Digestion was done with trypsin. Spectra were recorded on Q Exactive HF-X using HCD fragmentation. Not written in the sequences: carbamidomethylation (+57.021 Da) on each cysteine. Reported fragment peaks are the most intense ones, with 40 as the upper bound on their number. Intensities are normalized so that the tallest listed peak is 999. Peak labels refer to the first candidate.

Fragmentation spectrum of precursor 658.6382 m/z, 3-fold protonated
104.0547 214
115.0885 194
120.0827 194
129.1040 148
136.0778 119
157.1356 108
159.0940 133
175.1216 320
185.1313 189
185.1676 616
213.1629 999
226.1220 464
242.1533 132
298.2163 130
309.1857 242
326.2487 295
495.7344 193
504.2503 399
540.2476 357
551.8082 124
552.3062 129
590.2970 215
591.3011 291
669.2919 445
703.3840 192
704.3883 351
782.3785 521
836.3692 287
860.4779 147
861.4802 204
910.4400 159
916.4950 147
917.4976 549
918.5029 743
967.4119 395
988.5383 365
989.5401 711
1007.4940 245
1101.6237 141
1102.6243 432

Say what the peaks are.
175.12 -> y1, 540.25 -> y4, 669.29 -> y5, 782.38 -> y6, 910.44 -> y7, 1007.49 -> y8, 504.25 -> y8^2+, 836.37 -> b6, 967.41 -> b7, 495.73 -> y8-NH3^2+, 104.05 -> imm M, 136.08 -> imm Y, 159.09 -> imm W

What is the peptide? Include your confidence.
1. KWQYDDMPQLESYDR | 0.99